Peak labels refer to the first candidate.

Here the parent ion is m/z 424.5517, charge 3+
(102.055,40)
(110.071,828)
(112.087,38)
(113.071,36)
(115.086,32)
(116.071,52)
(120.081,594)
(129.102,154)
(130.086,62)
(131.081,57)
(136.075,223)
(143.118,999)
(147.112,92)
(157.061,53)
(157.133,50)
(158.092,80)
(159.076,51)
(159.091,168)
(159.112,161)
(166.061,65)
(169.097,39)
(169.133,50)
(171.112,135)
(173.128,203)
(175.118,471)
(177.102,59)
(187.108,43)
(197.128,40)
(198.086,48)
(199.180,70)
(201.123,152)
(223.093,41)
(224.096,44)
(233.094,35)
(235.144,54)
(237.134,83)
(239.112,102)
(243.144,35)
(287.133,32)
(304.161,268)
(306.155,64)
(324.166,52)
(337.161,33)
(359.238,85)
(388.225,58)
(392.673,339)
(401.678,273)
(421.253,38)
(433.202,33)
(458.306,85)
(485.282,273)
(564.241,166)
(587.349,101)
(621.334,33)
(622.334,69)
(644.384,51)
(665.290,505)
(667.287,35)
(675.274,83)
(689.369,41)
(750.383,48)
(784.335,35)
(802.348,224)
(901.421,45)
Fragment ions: 175.12 -> y1 | 304.16 -> y2 | 433.20 -> y3 | 564.24 -> y4 | 665.29 -> y5 | 802.35 -> y6 | 401.68 -> y6(2+) | 901.42 -> y7 | 171.11 -> b2 | 158.09 -> y1-17 | 287.13 -> y2-17 | 784.34 -> y6-18 | 392.67 -> y6-18(2+) | 143.12 -> a2 | 159.11 -> int SV-28 | 169.10 -> int SV-18 | 173.13 -> int LS-28 | 187.11 -> int SV | 201.12 -> int LS | 233.09 -> int TM | 237.13 -> int VH | 239.11 -> int HT | 306.16 -> int SVH-18 | 324.17 -> int SVH | 102.06 -> immonium E | 110.07 -> immonium H | 112.09 -> immonium R-17
Sequence: GLLSVHTMEER
Estimated probability: 99%
Modifications: none
Monoisotopic mass: 1270.6340 Da
Stretches of unproven order: G1-L2, L3-S4

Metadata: Taxon: Arabidopsis thaliana. Conditions of this sample: genotype: FER-GFP transgenic; treatment: FER-GFP pull-down. The enzyme used for digestion was trypsin. MS/MS on Q Exactive Plus, fragmentation by HCD.